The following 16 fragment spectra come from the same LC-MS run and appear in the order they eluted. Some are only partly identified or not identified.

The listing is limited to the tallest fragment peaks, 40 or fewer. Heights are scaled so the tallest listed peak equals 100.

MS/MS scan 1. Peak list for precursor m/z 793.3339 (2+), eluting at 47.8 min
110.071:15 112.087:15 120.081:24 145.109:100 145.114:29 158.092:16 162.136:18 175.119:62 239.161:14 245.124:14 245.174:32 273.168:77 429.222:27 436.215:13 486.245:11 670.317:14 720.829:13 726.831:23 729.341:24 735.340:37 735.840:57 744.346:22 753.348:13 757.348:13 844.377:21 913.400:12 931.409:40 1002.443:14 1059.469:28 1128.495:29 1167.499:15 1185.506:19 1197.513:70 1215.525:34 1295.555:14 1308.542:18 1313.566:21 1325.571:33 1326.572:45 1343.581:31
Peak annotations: 175.119 y1 +R, 436.215 y4 +SSS, 670.317 y6 +SF, 757.348 y7 +S, 844.377 y8 +S, 931.409 y9 +S, 1002.443 y10 +A, 1059.469 y11 +G, 273.168 b1 +(+144.10)-Q, 158.092 y1-NH3, 245.124 y2-NH3, 913.400 y9-H2O, 1128.495 y12-H3PO4, 1215.525 y13-H3PO4, 429.222 b3-H3PO4, 486.245 b4-H3PO4, 1313.566 b13-H3PO4, 245.174 a1, 744.346 precursor-H3PO4++, 112.087 imm R-NH3, 120.081 imm F, 145.109 cleaved tag
ID: (+144.10)-QSS(+79.97)GASSSSFSSSR
Confidence: 85%
Also possible: (+144.10)-QS(+79.97)SGASSSSFSSSR 10%
Same sequence; the site is what is uncertain.

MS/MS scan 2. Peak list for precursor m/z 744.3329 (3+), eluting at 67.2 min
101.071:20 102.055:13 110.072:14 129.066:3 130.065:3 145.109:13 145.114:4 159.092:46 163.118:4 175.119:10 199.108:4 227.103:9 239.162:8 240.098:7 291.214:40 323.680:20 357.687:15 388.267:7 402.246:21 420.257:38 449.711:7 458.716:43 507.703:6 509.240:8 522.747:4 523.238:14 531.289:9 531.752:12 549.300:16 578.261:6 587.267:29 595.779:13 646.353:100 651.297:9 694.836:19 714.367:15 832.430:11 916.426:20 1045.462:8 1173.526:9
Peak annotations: 291.214 y1 +K(+144.10), 420.257 y2 +E, 549.300 y3 +E, 646.353 y4 +P, 323.680 y4++, 832.430 y5 +W, 507.703 b8++, 402.246 y2-H2O, 531.289 y3-H2O, 714.367 b6-H3PO4, 357.687 b6-H3PO4++, 916.426 b8-H3PO4, 458.716 b8-H3PO4++, 1045.462 b9-H3PO4, 523.238 b9-H3PO4++, 1173.526 b10-H3PO4, 587.267 b10-H3PO4++, 651.297 b11-H3PO4++, 199.108 internal PE-CO, 227.103 internal PE, 101.071 imm Q, 102.055 imm E, 159.092 imm W, 145.109 cleaved tag
ID: (+144.10)-GRTAS(+79.97)DSDEQQWPEEK(+144.10)
Confidence: 80%
Also possible: (+144.10)-GRT(+79.97)ASDSDEQQWPEEK(+144.10) 20%
Same sequence; the site is what is uncertain.

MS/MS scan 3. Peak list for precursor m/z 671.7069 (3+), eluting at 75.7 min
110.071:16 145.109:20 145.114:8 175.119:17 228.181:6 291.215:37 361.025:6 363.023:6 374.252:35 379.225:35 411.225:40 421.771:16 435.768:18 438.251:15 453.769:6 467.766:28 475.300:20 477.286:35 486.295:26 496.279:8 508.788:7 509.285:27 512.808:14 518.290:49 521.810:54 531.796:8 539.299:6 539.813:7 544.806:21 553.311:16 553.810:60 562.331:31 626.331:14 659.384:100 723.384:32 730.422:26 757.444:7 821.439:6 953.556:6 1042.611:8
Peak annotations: 291.215 y1 +K(+144.10), 438.251 y2 +M(+15.99), 539.299 y3 +T, 626.331 y4 +S, 723.384 y5 +P, 821.439 b4, 411.225 b4++, 467.766 b5++ +I, 518.290 b6++ +T, 553.810 b7++ +A, 374.252 y2-CH4SO, 475.300 y3-CH4SO, 562.331 y4-CH4SO, 659.384 y5-CH4SO, 730.422 y6-CH4SO, 757.444 b4-CH4SO, 509.285 b6-H2O++, 1042.611 b7-CH4SO, 544.806 b7-H2O++, 145.109 cleaved tag
ID: (+144.10)-M(+15.99)QK(+144.10)EITALAPSTM(+15.99)K(+144.10)
Confidence: 99%

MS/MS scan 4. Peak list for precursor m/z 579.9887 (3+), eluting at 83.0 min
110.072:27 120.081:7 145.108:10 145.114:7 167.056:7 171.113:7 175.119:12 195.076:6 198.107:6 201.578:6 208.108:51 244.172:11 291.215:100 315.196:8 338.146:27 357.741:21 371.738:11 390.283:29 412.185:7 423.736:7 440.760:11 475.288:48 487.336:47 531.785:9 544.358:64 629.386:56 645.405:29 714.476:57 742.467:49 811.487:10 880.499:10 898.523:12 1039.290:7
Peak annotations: 291.215 y1 +K(+144.10), 390.283 y2 +V, 487.336 y3 +P, 244.172 y3++, 544.358 y4 +G, 645.405 y5 +T, 629.386 b5, 315.196 b5++, 742.467 b6 +L, 371.738 b6++, 811.487 b7-H2O, 898.523 b8-H3PO4, 714.476 a6, 171.113 internal GL, 145.108 cleaved tag
ID: (+144.10)-RTGLGLSS(+79.97)PTGPVK(+144.10)
Confidence: 65%
Also possible: (+144.10)-RTGLGLS(+79.97)SPTGPVK(+144.10) 30%
Same sequence; the site is what is uncertain.

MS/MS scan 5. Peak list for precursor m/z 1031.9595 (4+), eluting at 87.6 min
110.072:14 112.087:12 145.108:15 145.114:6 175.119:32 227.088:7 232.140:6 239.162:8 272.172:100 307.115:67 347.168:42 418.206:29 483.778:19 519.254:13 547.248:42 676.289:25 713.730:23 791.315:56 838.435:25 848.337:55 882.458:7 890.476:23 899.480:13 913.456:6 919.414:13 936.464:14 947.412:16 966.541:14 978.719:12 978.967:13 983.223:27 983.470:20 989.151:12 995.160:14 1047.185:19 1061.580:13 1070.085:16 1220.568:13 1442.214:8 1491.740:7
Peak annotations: 175.119 y1 +R, 272.172 y2 +P, 232.140 b1 +(+144.10)-S, 347.168 b2 +D, 418.206 b3 +A, 547.248 b4 +E, 676.289 b5 +E, 791.315 b6 +D, 848.337 b7 +G, 947.412 b8 +V, 966.541 y8-H3PO4, 483.778 y8-H3PO4++, 890.476 y14-H3PO4++, 1070.085 y16-H3PO4++, 519.254 a4, 919.414 a8, 112.087 imm R-NH3, 145.108 cleaved tag
ID: (+144.10)-SDAEEDGVTGS(+79.97)QDEEDSK(+144.10)PK(+144.10)AEEDEILNRS(+79.97)PR
Confidence: 55%
Also possible: (+144.10)-SDAEEDGVT(+79.97)GSQDEEDSK(+144.10)PK(+144.10)AEEDEILNRS(+79.97)PR 25%; (+144.10)-SDAEEDGVTGSQDEEDS(+79.97)K(+144.10)PK(+144.10)AEEDEILNRS(+79.97)PR 10%
Same sequence; the site is what is uncertain.

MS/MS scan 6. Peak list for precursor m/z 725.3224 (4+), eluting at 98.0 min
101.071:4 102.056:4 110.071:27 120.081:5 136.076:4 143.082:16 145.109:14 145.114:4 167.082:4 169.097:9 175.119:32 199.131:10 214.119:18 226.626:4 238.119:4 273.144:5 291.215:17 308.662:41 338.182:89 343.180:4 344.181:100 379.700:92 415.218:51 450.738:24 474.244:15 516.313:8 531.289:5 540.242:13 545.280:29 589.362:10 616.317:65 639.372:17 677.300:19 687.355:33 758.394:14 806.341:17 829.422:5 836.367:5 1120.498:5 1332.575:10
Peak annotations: 175.119 y1 +R, 338.182 y2 +Y, 540.242 y4 +SD, 677.300 y5 +H, 806.341 y6 +E, 1120.498 y9 +NSI, 1332.575 y11 +PD, 474.244 b5, 545.280 b6 +A, 616.317 b7 +A, 687.355 b8 +A, 758.394 b9 +A, 829.422 b10 +A, 836.367 y16-H3PO4++, 143.082 internal AA, 214.119 internal AAA, 102.056 imm E, 110.071 imm H, 136.076 imm Y, 145.109 cleaved tag
ID: (+144.10)-GGGSAAAAAAAAASGGGVS(+79.97)PDNSIEHSDYR
Confidence: 80%
Also possible: (+144.10)-GGGSAAAAAAAAAS(+79.97)GGGVSPDNSIEHSDYR 10%
Same sequence; the site is what is uncertain.

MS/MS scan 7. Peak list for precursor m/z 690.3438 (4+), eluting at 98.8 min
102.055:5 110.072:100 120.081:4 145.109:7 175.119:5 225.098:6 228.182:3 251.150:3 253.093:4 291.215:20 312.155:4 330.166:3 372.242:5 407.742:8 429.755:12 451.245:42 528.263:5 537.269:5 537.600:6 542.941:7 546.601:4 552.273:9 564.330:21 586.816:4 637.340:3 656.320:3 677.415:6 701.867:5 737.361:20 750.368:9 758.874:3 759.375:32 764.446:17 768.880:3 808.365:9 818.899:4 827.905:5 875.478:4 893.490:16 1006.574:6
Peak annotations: 291.215 y1 +K(+144.10), 451.245 y2 +C(+57.02), 564.330 y3 +I, 677.415 y4 +L, 764.446 y5 +S, 893.490 y6 +E, 1006.574 y7 +L, 808.365 b11++, 875.478 y6-H2O, 372.242 b4-H3PO4++, 429.755 b5-H3PO4++, 586.816 b8-H3PO4++, 637.340 b9-H3PO4++, 701.867 b10-H3PO4++, 759.375 b11-H3PO4++, 827.905 b12-H3PO4++, 225.098 internal DH-CO, 251.150 internal HL, 253.093 internal DH, 312.155 internal LES-H2O, 330.166 internal LES, 102.055 imm E, 110.072 imm H, 145.109 cleaved tag
ID: (+144.10)-RK(+144.10)TS(+79.97)DANETEDHLESLIC(+57.02)K(+144.10)
Confidence: 75%
Also possible: (+144.10)-RK(+144.10)T(+79.97)SDANETEDHLESLIC(+57.02)K(+144.10) 20%
Same sequence; the site is what is uncertain.

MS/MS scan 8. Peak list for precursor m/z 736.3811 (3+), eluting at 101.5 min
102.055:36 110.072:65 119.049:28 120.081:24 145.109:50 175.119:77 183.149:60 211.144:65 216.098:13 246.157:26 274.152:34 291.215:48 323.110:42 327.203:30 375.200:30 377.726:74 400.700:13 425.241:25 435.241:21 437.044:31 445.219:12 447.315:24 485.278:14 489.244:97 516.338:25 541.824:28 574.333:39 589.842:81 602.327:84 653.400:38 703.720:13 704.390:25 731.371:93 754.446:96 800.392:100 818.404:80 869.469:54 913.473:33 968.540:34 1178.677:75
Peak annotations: 175.119 y1 +R, 447.315 y2 +K(+144.10), 274.152 b1 +(+144.10)-E, 375.200 b2 +T, 489.244 b3 +N, 602.327 b4 +L, 731.371 b5 +E, 818.404 b6 +S, 516.338 y3-H3PO4, 653.400 y4-H3PO4, 327.203 y4-H3PO4++, 754.446 y5-H3PO4, 377.726 y5-H3PO4++, 869.469 y6-H3PO4, 435.241 y6-H3PO4++, 968.540 y7-H3PO4, 1178.677 y9-H3PO4, 589.842 y9-H3PO4++, 800.392 b6-H2O, 913.473 b7-H2O, 246.157 a1, 574.333 a4, 703.720 precursor-H3PO4+++, 183.149 internal LP-CO, 211.144 internal LP, 216.098 internal TN, 425.241 internal PLVD, 102.055 imm E, 110.072 imm H, 145.109 cleaved tag
ID: (+144.10)-ETNLESLPLVDTHS(+79.97)K(+144.10)R
Confidence: 99%

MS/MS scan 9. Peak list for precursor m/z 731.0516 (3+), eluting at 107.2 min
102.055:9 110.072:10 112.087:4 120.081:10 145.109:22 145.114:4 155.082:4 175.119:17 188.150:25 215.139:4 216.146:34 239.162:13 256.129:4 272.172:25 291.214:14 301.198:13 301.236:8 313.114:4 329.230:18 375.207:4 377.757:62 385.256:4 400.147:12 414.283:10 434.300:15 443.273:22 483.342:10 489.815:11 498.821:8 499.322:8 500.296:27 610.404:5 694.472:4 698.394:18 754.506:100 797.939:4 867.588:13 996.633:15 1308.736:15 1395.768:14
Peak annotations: 175.119 y1 +R, 272.172 y2 +P, 385.256 y3 +L, 754.506 y5 +PK(+144.10), 377.757 y5++, 867.588 y6 +I, 434.300 y6++, 996.633 y7 +E, 498.821 y7++, 216.146 b1 +(+144.10)-A, 329.230 b2 +I, 443.273 b3 +N, 500.296 b4 +G, 698.394 b6 +PT, 489.815 y7-H2O++, 1308.736 y11-H3PO4, 1395.768 y12-H3PO4, 188.150 a1, 301.236 a2, 155.082 internal GP, 256.129 internal GPT, 483.342 internal IPK(+144.10), 102.055 imm E, 112.087 imm R-NH3, 145.109 cleaved tag, 499.322 y7++ M+1
ID: (+144.10)-AINGPTSAS(+79.97)GDEIPK(+144.10)LPR
Confidence: 85%
Also possible: (+144.10)-AINGPTS(+79.97)ASGDEIPK(+144.10)LPR 15%
Same sequence; the site is what is uncertain.

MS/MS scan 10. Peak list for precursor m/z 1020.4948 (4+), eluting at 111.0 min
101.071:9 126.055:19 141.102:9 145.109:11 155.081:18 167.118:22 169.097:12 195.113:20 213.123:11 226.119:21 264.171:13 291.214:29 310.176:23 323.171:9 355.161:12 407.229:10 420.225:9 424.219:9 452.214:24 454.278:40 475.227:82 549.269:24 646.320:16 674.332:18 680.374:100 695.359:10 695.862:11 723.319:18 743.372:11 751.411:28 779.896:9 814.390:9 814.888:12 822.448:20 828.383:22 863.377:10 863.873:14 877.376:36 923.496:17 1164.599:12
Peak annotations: 291.214 y1 +K(+144.10), 454.278 y2 +Y, 680.374 y4 +PE, 751.411 y5 +A, 822.448 y6 +A, 923.496 y7 +T, 1164.599 y10 +PGS, 695.359 y13++ +PAG, 475.227 b4, 877.376 b17++, 723.319 b15-H3PO4++, 828.383 b17-H3PO4++, 141.102 internal PA-CO, 155.081 internal PG, 167.118 internal PP-CO, 169.097 internal PA, 195.113 internal PP, 226.119 internal PGA, 323.171 internal PPGA, 355.161 internal PGAE, 420.225 internal PPPGA, 452.214 internal PPGAE, 549.269 internal PPPGAE, 145.109 cleaved tag, 695.862 y13++ M+1
ID: (+144.10)-ASGDPGAGGAS(+79.97)PRAS(+79.97)PLPPPPPPPGAEPAGPGSTAAPEYK(+144.10)
Confidence: 90%

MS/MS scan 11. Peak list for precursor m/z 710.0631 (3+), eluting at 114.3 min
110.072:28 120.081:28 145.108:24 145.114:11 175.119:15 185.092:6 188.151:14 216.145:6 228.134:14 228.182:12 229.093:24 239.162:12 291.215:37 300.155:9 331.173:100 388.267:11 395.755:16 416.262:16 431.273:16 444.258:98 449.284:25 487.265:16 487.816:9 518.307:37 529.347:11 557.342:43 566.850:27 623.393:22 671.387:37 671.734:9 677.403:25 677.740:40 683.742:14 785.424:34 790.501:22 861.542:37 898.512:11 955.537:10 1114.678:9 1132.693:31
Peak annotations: 291.215 y1 +K(+144.10), 449.284 y3 +GT, 216.145 b1 +(+144.10)-A, 331.173 b2 +D, 444.258 b3 +L, 557.342 b4 +I, 671.387 b5 +N, 785.424 b6 +N, 898.512 b7 +L, 955.537 b8 +G, 431.273 y3-H2O, 518.307 y4-H3PO4, 790.501 y5-H3PO4, 395.755 y5-H3PO4++, 861.542 y6-H3PO4, 487.816 y7-H3PO4++, 1132.693 y9-H3PO4, 566.850 y9-H3PO4++, 623.393 y10-H3PO4++, 188.151 a1, 416.262 a3, 529.347 a4, 677.403 precursor-H3PO4+++, 228.134 internal IN, 229.093 internal NN, 145.108 cleaved tag, 677.740 precursor-H3PO4+++ M+1
ID: (+144.10)-ADLINNLGTIAK(+144.10)S(+79.97)GTK(+144.10)
Confidence: 95%

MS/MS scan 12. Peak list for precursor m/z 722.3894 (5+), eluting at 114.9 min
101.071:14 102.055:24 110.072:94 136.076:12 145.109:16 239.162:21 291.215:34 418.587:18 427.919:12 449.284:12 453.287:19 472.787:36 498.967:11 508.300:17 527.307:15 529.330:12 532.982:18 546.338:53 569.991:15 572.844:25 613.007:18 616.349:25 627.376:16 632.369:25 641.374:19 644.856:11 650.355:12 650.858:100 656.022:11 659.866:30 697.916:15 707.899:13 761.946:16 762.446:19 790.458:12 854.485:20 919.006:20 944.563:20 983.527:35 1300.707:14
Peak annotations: 291.215 y1 +K(+144.10), 449.284 y3 +GT, 546.338 y4 +P, 944.563 b6, 472.787 b6++, 529.330 b7++ +I, 572.844 b8++ +S, 641.374 b9++ +H, 427.919 b9+++, 697.916 b10++ +L, 761.946 b11++ +Q, 508.300 b11+++, 790.458 b12++ +G, 527.307 b12+++, 854.485 b13++ +Q, 569.991 b13+++, 919.006 b14++ +E, 613.007 b14+++, 983.527 b15++ +E, 656.022 b15+++, 616.349 y9-H3PO4++, 659.866 y10-H3PO4++, 632.369 b9-H2O++, 101.071 imm Q, 102.055 imm E, 110.072 imm H, 145.109 cleaved tag, 762.446 b11++ M+1
ID: (+144.10)-LK(+144.10)EGLDISHLQGQEELLSSQEK(+144.10)S(+79.97)PGTK(+144.10)
Confidence: 55%
Also possible: (+144.10)-LK(+144.10)EGLDISHLQGQEELLSS(+79.97)QEK(+144.10)SPGTK(+144.10) 35%; (+144.10)-LK(+144.10)EGLDISHLQGQEELLS(+79.97)SQEK(+144.10)SPGTK(+144.10) 5%
Same sequence; the site is what is uncertain.

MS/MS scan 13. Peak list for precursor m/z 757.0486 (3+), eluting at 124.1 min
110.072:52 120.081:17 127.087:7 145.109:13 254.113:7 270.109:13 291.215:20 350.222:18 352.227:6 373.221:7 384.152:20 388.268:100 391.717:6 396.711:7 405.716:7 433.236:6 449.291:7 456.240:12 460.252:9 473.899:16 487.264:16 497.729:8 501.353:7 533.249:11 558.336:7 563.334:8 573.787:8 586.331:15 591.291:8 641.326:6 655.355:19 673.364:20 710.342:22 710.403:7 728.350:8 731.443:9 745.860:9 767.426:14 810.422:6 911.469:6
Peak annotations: 291.215 y1 +K(+144.10), 388.268 y2 +P, 501.353 y3 +L, 731.443 y5 +ET, 373.221 b2 +(+144.10)-LD, 487.264 b3 +N, 586.331 b4 +V, 673.364 b5 +S, 810.422 b6 +H, 405.716 b6++, 911.469 b7 +T, 456.240 b7++, 655.355 b5-H2O, 396.711 b6-H2O++, 558.336 a4, 110.072 imm H, 145.109 cleaved tag
ID: (+144.10)-LDNVSHTPSSY(+79.97)IETLPK(+144.10)
Confidence: 50%
Also possible: (+144.10)-LDNVSHTPS(+79.97)SYIETLPK(+144.10) 25%; (+144.10)-LDNVSHTPSS(+79.97)YIETLPK(+144.10) 25%
Same sequence; the site is what is uncertain.

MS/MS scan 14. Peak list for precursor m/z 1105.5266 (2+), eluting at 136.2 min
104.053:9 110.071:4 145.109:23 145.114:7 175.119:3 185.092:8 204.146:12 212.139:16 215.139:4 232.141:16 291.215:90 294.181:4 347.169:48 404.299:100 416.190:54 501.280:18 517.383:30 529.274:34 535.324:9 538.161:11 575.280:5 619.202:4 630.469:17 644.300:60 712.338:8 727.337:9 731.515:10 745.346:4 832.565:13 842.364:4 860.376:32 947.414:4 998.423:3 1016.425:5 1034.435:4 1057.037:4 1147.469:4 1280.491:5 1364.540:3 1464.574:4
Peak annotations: 291.215 y1 +K(+144.10), 404.299 y2 +L, 517.383 y3 +I, 630.469 y4 +L, 731.515 y5 +T, 832.565 y6 +T, 232.141 b1 +(+144.10)-S, 347.169 b2 +D, 416.190 b3-H3PO4, 529.274 b4-H3PO4, 644.300 b5-H3PO4, 745.346 b6-H3PO4, 860.376 b7-H3PO4, 947.414 b8-H3PO4, 1034.435 b9-H3PO4, 204.146 a1, 215.139 internal TL, 104.053 imm M, 145.109 cleaved tag
ID: (+144.10)-SDS(+79.97)LDTDSSMDTTLILK(+144.10)
Confidence: 99%

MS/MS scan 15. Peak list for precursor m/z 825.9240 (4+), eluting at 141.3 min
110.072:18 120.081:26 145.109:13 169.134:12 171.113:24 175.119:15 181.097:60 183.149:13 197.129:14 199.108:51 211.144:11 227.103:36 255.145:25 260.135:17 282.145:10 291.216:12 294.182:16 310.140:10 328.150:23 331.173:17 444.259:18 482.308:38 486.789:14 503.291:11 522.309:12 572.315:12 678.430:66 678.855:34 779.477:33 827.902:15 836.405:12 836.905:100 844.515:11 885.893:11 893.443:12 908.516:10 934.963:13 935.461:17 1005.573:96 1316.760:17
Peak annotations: 175.119 y1 +R, 482.308 y4 +PLP, 678.430 y6 +PV, 779.477 y7 +T, 908.516 y8 +E, 1005.573 y9 +P, 503.291 y9++, 1316.760 y12 +PTL, 260.135 b1 +(+144.10)-D, 331.173 b2 +A, 444.259 b3 +I, 572.315 b4 +Q, 844.515 b5 +K(+144.10), 486.789 b6++ +Q, 522.309 b7++ +A, 885.893 b13++, 255.145 y2-NH3, 678.855 b10-H3PO4++, 836.905 b13-H3PO4++, 893.443 b14-H3PO4++, 169.134 internal PV-CO, 171.113 internal TP-CO, 181.097 internal TP-H2O, 183.149 internal LP-CO, 197.129 internal PV, 199.108 internal TP, 211.144 internal LP, 227.103 internal PE, 294.182 internal PVP, 310.140 internal PET-H2O, 328.150 internal PET, 145.109 cleaved tag
ID: (+144.10)-DAIQK(+144.10)QAS(+79.97)EDSNDLTPTLPETPVPLPR
Confidence: 85%
Also possible: (+144.10)-DAIQK(+144.10)QASEDS(+79.97)NDLTPTLPETPVPLPR 15%
Same sequence; the site is what is uncertain.

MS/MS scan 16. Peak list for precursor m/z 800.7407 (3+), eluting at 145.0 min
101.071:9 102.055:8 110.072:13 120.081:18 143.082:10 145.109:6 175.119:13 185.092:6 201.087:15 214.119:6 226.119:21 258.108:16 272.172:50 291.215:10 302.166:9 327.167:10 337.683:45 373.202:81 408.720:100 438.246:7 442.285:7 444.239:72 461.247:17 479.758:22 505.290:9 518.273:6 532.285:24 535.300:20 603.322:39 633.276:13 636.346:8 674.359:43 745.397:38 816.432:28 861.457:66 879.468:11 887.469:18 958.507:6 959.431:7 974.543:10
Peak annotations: 175.119 y1 +R, 272.172 y2 +P, 633.276 y5 +PPS(+79.97), 959.431 y8 +PQT, 461.247 b4, 532.285 b5 +A, 603.322 b6 +A, 674.359 b7 +A, 745.397 b8 +A, 816.432 b9 +A, 887.469 b10 +A, 958.507 b11 +A, 438.246 y4-H3PO4, 535.300 y5-H3PO4, 636.346 y6-H3PO4, 861.457 y8-H3PO4, 974.543 y9-H3PO4, 143.082 internal AA, 201.087 internal AE, 214.119 internal AAA, 226.119 internal PQ, 258.108 internal AEG, 327.167 internal PQT, 101.071 imm Q, 102.055 imm E, 145.109 cleaved tag
ID: (+144.10)-SSAAAAAAAAAEGALLPQTPPS(+79.97)PR
Confidence: 99%

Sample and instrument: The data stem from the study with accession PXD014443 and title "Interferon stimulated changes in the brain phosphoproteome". Sampled organism(s): Mus musculus. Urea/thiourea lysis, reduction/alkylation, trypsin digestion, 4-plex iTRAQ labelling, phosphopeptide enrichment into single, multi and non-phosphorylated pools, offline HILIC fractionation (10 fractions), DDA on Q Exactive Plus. The sample: material: primary astrocytes; extract: singly phosphorylated peptides; fraction: 2. The proteins were cleaved with trypsin.